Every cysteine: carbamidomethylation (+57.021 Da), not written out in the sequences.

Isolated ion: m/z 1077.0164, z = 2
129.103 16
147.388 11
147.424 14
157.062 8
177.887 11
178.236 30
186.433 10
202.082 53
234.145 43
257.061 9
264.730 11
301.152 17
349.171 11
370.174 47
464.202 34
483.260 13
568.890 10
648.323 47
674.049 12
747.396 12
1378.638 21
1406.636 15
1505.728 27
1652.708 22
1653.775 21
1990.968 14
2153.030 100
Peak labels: y1-H2O 129.103, b2 202.082, y2 234.145, b3 301.152, y3 349.171, b4-H2O 370.174, y4 464.202, b5-H2O 483.260, b6 648.323, y7 747.396, b12 1406.636, b13 1505.728, precursor 2153.030
Top candidate: SNVSIFKEDQEEVALDDSK, 0.90
Modified residues: none
Chemical formula: C91H145N23O37
Calculated monoisotopic mass: 2152.0172 Da
Error: +0.5 ppm
Intensity explained: 68%
Taxon: Trichoplusia ni
Precursor neutral mass: 2152.018 Da
Order not fixed by the main ion series: S1-N2, S4-F6, K7-E12, A14-L15, S18-K19

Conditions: The study covers Spodoptera frugiperda and Trichoplusia ni. Conditions of this sample: strain: High Five; material: cells; extract: tryptic peptides, high pH reversed-phase prefractionated; method: MaxQuant Andromeda peak list, HCD FTMS. Proteolytic enzyme: trypsin. Fragment peaks have been charge-reduced to 1+ wherever their charge could be determined.